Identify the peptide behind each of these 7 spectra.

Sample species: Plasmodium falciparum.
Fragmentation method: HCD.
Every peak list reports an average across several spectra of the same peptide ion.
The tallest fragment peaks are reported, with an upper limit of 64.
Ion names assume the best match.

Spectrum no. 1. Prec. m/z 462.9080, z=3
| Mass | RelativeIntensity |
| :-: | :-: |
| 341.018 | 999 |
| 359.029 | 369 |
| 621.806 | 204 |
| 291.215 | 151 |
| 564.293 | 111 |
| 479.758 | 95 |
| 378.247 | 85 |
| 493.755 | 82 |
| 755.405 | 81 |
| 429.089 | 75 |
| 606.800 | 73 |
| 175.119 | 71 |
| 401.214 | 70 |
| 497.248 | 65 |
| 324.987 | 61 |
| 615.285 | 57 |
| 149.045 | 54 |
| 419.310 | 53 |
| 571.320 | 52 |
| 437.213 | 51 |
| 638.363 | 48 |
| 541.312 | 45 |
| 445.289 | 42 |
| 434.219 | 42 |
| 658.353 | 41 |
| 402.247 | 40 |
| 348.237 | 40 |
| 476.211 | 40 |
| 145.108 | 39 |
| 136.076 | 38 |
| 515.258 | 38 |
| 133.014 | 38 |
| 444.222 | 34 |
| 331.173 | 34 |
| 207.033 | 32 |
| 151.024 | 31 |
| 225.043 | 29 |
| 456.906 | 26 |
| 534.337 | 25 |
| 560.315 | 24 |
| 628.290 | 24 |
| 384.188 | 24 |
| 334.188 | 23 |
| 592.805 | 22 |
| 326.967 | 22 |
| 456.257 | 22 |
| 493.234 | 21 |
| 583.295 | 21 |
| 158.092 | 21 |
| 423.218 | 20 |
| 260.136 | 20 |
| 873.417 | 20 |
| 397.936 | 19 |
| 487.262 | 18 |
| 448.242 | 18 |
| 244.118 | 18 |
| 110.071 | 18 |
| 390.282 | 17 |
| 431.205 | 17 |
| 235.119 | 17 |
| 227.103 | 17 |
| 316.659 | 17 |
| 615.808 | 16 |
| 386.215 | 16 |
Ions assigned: whole tag = 145.108 | y1-NH3 = 158.092 | y1 = 175.119 | b1 = 260.136 | b4²⁺ = 316.659 | y3-NH3 = 384.188 | y3 = 401.214 | b7²⁺ = 437.213 | y8²⁺ = 456.257 | prec-H2O³⁺ = 456.906 | b3 = 476.211 | b8²⁺ = 493.755 | y10²⁺ = 564.293 | y5 = 571.320 | b10²⁺ = 606.800 | b4-NH3 = 615.285 | y6 = 658.353 | y7 = 755.405 | b7 = 873.417
Peptide candidates:
* (+144.10)-DSERPSGIPER (prob. 99%)
Mods: an iTRAQ 4-plex tag on the N-terminus; Bond coverage: 8 of 10

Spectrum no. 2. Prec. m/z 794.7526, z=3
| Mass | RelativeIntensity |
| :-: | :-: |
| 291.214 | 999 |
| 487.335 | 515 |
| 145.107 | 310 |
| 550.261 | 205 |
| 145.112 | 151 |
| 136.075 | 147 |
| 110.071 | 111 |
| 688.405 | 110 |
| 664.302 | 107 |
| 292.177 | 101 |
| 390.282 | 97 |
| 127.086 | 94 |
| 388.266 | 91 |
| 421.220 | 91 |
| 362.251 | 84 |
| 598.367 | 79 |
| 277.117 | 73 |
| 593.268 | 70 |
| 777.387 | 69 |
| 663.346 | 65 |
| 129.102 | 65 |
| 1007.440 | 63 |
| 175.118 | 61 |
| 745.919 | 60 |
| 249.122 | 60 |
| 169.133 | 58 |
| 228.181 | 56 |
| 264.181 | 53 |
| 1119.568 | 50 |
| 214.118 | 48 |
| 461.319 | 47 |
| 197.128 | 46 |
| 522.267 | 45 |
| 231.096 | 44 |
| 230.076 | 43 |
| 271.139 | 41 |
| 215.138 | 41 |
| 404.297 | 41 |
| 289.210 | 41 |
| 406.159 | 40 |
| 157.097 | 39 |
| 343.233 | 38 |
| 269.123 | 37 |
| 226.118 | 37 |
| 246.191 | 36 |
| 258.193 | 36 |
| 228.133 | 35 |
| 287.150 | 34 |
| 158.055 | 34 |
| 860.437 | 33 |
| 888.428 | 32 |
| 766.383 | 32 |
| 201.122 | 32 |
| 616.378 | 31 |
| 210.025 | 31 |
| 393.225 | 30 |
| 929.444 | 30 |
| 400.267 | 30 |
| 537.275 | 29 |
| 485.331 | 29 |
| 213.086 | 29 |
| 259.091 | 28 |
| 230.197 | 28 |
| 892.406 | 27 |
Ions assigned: whole tag = 145.107 | int. PV-CO = 169.133 | int. PV = 197.128 | int. ET-H2O = 213.086 | int. TL = 215.138 | int. LN = 228.133 | int. ND = 230.076 | int. ET = 231.096 | int. EE = 259.091 | a1 = 264.181 | y1 = 291.214 | b1 = 292.177 | y2 = 390.282 | a2 = 393.225 | b2 = 421.220 | y3 = 487.335 | a3 = 522.267 | b3 = 550.261 | y4-H2O = 598.367 | y4 = 616.378 | b4 = 663.346 | y10²⁺ = 688.405 | y11²⁺ = 745.919 | b5 = 777.387 | b7 = 1007.440
Peptide candidates:
* (+144.10)-FEELNDDLFRETLEPVK(+144.10) (prob. 99%)
Mods: an iTRAQ 4-plex tag on the N-terminus and an iTRAQ 4-plex tag on K17; Bond coverage: 11 of 16

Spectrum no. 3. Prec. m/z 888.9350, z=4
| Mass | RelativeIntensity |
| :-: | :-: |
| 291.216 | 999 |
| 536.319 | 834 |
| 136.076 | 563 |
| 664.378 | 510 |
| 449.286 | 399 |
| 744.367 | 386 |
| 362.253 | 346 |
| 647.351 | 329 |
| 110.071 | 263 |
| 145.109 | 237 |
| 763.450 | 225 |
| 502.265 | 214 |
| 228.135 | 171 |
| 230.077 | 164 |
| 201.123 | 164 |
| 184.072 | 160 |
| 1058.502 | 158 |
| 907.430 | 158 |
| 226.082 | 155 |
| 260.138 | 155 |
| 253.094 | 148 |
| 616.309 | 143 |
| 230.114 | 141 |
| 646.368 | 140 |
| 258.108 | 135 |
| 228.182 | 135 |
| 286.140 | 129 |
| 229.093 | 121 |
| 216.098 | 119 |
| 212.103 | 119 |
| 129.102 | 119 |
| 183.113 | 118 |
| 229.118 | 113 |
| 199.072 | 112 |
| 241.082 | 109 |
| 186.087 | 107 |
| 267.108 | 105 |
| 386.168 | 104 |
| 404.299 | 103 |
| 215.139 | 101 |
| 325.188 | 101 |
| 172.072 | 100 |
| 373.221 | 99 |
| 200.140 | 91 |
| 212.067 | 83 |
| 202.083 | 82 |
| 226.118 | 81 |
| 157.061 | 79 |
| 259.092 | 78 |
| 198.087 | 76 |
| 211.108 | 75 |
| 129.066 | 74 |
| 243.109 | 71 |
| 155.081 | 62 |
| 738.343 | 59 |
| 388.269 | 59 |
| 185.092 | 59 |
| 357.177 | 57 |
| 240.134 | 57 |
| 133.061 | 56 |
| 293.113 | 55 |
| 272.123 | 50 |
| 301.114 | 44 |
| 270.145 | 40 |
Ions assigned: immonium H = 110.071 | immonium Y = 136.076 | whole tag = 145.109 | int. GQ = 186.087 | int. QS-H2O = 198.087 | int. VQ-CO = 200.140 | int. EV-CO = 201.123 | int. EV-H2O = 211.108 | int. TQ-H2O = 212.103 | int. IT = 215.139 | int. QS = 216.098 | int. VQ = 228.135 | int. EV = 229.118 | int. TQ = 230.114 | int. NQ = 243.109 | int. QE = 258.108 | b1 = 260.138 | int. EH = 267.108 | y1 = 291.216 | int. YE = 293.113 | int. IEN = 357.177 | y2 = 362.253 | b2 = 373.221 | y3 = 449.286 | b3 = 502.265 | y4 = 536.319 | b4 = 616.309 | y5-H2O = 646.368 | y5-NH3 = 647.351 | y5 = 664.378 | b5 = 744.367 | y6 = 763.450 | b6 = 907.430 | b16²⁺ = 1058.502
Peptide candidates:
* (+144.10)-DIENQYETQITQIEHEVSSSGQEVQSSAK(+144.10) (prob. 90%)
Mods: an iTRAQ 4-plex tag on the N-terminus and an iTRAQ 4-plex tag on K29; Bond coverage: 13 of 28

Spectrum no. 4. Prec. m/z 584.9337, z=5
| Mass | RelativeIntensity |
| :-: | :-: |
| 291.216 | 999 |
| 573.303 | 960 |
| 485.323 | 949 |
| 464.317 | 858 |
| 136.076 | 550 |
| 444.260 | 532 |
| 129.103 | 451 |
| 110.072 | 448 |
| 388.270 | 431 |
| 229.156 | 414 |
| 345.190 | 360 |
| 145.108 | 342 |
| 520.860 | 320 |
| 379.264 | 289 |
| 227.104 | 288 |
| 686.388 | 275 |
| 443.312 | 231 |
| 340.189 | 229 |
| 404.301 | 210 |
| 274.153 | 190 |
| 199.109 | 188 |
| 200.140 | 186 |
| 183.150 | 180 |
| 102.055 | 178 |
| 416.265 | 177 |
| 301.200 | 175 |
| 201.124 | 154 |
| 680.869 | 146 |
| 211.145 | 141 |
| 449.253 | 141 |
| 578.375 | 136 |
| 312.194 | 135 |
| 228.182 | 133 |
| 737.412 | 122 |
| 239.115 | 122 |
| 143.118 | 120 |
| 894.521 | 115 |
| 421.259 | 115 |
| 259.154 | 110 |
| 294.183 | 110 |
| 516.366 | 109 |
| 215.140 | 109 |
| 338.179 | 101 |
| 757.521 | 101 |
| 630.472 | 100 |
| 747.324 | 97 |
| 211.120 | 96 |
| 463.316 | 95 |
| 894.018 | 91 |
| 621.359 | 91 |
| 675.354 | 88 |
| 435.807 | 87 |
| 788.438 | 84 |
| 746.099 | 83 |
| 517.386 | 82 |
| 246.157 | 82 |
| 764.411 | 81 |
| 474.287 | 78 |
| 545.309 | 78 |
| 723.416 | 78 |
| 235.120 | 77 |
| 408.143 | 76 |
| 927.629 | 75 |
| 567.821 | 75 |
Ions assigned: immonium E = 102.055 | immonium H = 110.072 | immonium Y = 136.076 | whole tag = 145.108 | int. LP-CO = 183.150 | int. PE-CO = 199.109 | int. TH-CO = 211.120 | int. LP = 211.145 | int. LT = 215.140 | int. PE = 227.104 | int. HP = 235.120 | int. TH = 239.115 | a1 = 246.157 | b1 = 274.153 | y1 = 291.216 | int. PLT-H2O = 294.183 | int. PLT = 312.194 | int. ELP = 340.189 | b2 = 345.190 | y4²⁺ = 379.264 | y2 = 388.270 | int. YED = 408.143 | a3 = 416.265 | y5²⁺ = 435.807 | int. GIK(+144.10) = 443.312 | b3 = 444.260 | int. PLTH = 449.253 | y6²⁺ = 464.317 | y3 = 485.323 | y7²⁺ = 520.860 | a4 = 545.309 | b9²⁺ = 567.821 | b4 = 573.303 | y8²⁺ = 578.375 | int. PLTHPE = 675.354 | b11²⁺ = 680.869 | b5 = 686.388 | b12²⁺ = 737.412 | int. PELYED = 747.324 | y4 = 757.521 | y13²⁺ = 894.018 | y13²⁺+i = 894.521 | y6 = 927.629
Peptide candidates:
* (+144.10)-EAVELPLTHPELYEDIGIK(+144.10)PPK(+144.10) (prob. 99%)
Mods: an iTRAQ 4-plex tag on the N-terminus, an iTRAQ 4-plex tag on K19 and an iTRAQ 4-plex tag on K22; Bond coverage: 16 of 21

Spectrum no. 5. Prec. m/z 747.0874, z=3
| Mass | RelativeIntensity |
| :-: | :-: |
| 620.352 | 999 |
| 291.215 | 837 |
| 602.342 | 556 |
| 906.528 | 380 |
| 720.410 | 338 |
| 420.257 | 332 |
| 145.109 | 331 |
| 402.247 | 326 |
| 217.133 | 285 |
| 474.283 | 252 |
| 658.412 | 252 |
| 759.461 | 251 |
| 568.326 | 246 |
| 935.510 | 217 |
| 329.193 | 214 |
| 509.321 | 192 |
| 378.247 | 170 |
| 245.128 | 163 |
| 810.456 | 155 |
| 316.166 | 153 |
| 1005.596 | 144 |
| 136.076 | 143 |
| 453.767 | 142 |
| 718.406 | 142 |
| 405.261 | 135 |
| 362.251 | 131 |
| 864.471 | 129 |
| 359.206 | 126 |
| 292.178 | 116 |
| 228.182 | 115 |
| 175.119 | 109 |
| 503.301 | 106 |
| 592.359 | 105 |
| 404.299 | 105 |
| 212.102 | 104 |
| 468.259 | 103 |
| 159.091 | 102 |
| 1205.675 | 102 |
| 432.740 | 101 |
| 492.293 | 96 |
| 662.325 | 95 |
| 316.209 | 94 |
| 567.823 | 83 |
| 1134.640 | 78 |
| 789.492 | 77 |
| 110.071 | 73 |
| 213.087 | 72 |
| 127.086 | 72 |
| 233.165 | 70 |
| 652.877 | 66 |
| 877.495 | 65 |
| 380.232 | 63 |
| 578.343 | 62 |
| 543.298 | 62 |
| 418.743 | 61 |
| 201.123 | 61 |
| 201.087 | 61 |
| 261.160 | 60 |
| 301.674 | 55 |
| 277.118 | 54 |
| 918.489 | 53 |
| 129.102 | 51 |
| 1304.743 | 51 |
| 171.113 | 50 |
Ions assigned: whole tag = 145.109 | int. AV = 171.113 | y1 = 175.119 | int. AE = 201.087 | int. LS = 201.123 | int. PF-CO = 217.133 | int. PF = 245.128 | b1 = 292.178 | int. PFA = 316.166 | y3 = 329.193 | y6²⁺ = 380.232 | b2 = 405.261 | y7²⁺ = 453.767 | b3-H2O = 474.283 | b3 = 492.293 | y8²⁺ = 503.301 | y9²⁺ = 567.823 | int. FTGK(+144.10) = 578.343 | a4 = 592.359 | b4-H2O = 602.342 | b4 = 620.352 | y11²⁺ = 652.877 | y5 = 658.412 | y6 = 759.461 | y14²⁺ = 810.456 | b6 = 864.471 | y7 = 906.528 | b7-NH3 = 918.489 | b7 = 935.510 | y8 = 1005.596 | y9 = 1134.640 | y10 = 1205.675 | y11 = 1304.743
Peptide candidates:
* (+144.10)-FLSQPFAVAEVFTGK(+144.10)PGR (prob. 99%)
Mods: an iTRAQ 4-plex tag on the N-terminus and an iTRAQ 4-plex tag on K15; Bond coverage: 14 of 17

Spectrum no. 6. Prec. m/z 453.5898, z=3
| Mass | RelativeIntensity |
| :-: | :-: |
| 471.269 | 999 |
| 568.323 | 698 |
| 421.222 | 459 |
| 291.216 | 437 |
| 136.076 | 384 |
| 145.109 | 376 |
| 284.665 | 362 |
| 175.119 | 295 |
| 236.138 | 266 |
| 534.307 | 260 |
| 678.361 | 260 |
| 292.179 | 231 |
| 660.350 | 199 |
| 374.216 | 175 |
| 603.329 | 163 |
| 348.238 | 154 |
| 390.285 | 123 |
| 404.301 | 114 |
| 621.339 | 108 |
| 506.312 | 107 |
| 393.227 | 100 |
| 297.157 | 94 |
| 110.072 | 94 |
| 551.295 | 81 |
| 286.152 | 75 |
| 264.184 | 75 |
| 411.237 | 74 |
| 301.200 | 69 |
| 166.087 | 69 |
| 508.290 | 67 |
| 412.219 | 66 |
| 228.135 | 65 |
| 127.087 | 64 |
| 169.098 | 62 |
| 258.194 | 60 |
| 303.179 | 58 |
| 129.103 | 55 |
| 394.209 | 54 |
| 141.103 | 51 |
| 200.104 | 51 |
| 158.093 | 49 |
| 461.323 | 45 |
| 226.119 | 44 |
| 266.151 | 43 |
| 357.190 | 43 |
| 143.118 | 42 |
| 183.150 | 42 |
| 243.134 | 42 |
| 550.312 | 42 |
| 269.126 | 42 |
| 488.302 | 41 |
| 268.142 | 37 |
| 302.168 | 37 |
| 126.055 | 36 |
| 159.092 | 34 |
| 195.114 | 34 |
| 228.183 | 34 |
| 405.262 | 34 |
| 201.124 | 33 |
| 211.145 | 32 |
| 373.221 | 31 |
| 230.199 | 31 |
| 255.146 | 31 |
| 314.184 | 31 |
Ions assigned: int. PA-CO = 141.103 | whole tag = 145.109 | y1-NH3 = 158.093 | int. PA = 169.098 | y1 = 175.119 | int. IP-CO = 183.150 | int. PP = 195.114 | int. AQ = 200.104 | int. LS = 201.124 | int. IP = 211.145 | y4²⁺ = 236.138 | int. EL = 243.134 | a1 = 264.184 | int. PPA = 266.151 | y5²⁺ = 284.665 | y2-NH3 = 286.152 | b1 = 292.179 | int. PAQ = 297.157 | y2 = 303.179 | y3-NH3 = 357.190 | y3 = 374.216 | a2 = 393.227 | int. PPAQ = 394.209 | b2 = 421.222 | y4 = 471.269 | a3 = 506.312 | b3 = 534.307 | y5-NH3 = 551.295 | y5 = 568.323 | b4-H2O = 603.329 | b4 = 621.339 | b5-H2O = 660.350 | b5 = 678.361
Peptide candidates:
* (+144.10)-FELSGIPPAQR (prob. 99%)
Mods: an iTRAQ 4-plex tag on the N-terminus; Bond coverage: 10 of 10

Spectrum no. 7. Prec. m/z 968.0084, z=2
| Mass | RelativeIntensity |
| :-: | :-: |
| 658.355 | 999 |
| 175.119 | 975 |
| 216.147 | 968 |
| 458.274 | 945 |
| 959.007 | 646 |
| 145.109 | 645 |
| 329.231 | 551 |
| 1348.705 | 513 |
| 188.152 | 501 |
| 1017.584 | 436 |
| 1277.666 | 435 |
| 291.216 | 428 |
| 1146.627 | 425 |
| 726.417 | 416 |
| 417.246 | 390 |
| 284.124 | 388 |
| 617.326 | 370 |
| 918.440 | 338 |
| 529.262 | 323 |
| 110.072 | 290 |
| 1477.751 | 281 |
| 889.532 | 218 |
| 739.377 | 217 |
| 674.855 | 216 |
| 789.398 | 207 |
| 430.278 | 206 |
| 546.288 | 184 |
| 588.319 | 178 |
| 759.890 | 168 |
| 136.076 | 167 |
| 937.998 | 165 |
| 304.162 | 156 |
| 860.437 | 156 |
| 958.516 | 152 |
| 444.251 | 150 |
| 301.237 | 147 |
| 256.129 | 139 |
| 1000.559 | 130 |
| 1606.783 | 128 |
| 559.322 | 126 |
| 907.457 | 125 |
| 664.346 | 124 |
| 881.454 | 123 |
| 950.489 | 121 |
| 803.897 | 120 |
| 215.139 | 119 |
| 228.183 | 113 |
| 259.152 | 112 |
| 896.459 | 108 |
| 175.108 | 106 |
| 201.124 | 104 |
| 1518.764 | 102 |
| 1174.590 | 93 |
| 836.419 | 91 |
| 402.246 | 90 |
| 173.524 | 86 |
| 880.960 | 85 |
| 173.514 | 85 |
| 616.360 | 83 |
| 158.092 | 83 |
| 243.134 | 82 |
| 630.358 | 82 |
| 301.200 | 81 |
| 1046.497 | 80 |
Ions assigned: whole tag = 145.109 | y1-NH3 = 158.092 | y1 = 175.119 | a1 = 188.152 | int. LE-CO = 215.139 | b1 = 216.147 | int. LE = 243.134 | a2 = 301.237 | y2 = 304.162 | b2 = 329.231 | y3 = 417.246 | a3 = 430.278 | b3 = 458.274 | y4-NH3 = 529.262 | y4 = 546.288 | y5 = 617.326 | a5 = 630.358 | b5 = 658.355 | y10²⁺ = 674.855 | y11²⁺ = 739.377 | b11²⁺ = 759.890 | b6 = 789.398 | y12²⁺ = 803.897 | y13²⁺ = 860.437 | b13²⁺ = 880.960 | b13²⁺+i = 881.454 | y6 = 889.532 | b7 = 918.440 | prec-H2O²⁺ = 959.007 | y7-NH3 = 1000.559 | y7 = 1017.584 | b8 = 1046.497 | y8 = 1146.627 | y9 = 1277.666 | y10 = 1348.705 | y11 = 1477.751 | b11 = 1518.764 | y12 = 1606.783
Peptide candidates:
* (+144.10)-ALEEAMEQK(+144.10)AELER (prob. 99%)
Mods: an iTRAQ 4-plex tag on the N-terminus and an iTRAQ 4-plex tag on K9; Bond coverage: 13 of 13